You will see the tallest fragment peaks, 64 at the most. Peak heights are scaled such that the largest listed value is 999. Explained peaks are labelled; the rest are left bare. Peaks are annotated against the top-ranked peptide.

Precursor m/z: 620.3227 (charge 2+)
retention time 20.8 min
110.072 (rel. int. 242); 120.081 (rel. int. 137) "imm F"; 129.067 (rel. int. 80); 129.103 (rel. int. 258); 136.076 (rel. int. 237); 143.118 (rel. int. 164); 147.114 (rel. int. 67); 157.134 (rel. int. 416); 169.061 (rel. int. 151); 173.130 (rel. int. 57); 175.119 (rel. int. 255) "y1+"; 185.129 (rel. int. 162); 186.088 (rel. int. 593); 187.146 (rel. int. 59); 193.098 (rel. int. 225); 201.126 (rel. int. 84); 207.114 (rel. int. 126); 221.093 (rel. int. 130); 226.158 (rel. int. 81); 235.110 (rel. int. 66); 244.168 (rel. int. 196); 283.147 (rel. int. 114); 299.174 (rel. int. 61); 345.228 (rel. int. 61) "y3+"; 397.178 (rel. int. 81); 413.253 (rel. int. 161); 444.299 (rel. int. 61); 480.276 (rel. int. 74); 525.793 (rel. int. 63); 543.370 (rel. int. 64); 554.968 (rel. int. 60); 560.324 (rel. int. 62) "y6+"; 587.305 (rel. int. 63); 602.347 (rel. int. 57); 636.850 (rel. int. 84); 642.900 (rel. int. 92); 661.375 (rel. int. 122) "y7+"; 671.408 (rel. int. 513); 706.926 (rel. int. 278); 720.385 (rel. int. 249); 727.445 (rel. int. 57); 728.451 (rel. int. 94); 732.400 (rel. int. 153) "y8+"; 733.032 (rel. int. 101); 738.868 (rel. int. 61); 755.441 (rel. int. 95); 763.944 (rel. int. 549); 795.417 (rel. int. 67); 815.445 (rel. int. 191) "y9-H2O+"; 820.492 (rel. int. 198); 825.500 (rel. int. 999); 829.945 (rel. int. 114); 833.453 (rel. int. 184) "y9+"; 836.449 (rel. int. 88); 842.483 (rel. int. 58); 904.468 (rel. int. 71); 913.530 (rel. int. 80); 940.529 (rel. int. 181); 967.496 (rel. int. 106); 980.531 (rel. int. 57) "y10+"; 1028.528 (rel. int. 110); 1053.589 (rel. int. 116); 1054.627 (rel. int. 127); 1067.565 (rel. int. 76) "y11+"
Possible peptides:
1) ATSFTATASGLGR - 0.90
Mods: none | Calculated mass: 1238.6255 Da | Precursor error: +4.3 ppm | Share of listed intensity explained: 13% | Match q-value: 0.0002 | Protein match: Anti-sigma-W factor RsiW (SAMN02745219_02079, A0A1M6HQJ3) | Order not shown by the fragments: A1-T2, A8-G10, L11-G12

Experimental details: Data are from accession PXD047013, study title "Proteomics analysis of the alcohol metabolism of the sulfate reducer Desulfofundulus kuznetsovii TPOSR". Sample species: Desulfofundulus sp. TPOSR. The sample: strain: TPOSR (DSM 110707); genome: GCF_011393055.1; material: cells; treatment: lactate (20 mM) as electron donor; time: mid-exponential phase. Peptides were produced with trypsin as the protease. The mass spectrometer used was Orbitrap Exploris 480, with HCD as the fragmentation method.